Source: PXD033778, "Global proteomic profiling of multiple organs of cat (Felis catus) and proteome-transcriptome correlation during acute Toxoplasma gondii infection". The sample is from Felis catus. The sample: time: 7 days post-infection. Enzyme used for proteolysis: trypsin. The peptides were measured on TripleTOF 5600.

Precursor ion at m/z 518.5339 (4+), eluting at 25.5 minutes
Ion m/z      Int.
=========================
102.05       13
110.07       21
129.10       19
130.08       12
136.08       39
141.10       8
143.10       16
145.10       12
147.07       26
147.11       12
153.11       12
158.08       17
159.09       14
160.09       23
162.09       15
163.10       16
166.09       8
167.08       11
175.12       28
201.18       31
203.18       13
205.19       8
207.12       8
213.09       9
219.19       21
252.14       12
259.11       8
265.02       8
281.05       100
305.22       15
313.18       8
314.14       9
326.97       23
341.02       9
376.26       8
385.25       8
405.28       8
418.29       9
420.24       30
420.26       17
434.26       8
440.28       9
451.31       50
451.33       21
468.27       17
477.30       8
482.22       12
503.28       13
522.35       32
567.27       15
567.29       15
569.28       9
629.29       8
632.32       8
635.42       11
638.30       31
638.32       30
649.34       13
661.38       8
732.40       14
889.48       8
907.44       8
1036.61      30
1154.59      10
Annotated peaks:
mz,ion
102.05,imm E
420.24,b1+
451.31,y1+
522.35,y2+
567.27,b2+
638.32,b3+
907.44,b6+
Best match: [iTRAQ8plex]-DM[Oxidation]APATETEVALAK[iTRAQ8plex]
Assignment confidence: 0.90
Species: Felis catus
Neutral mass: 2070.106 Da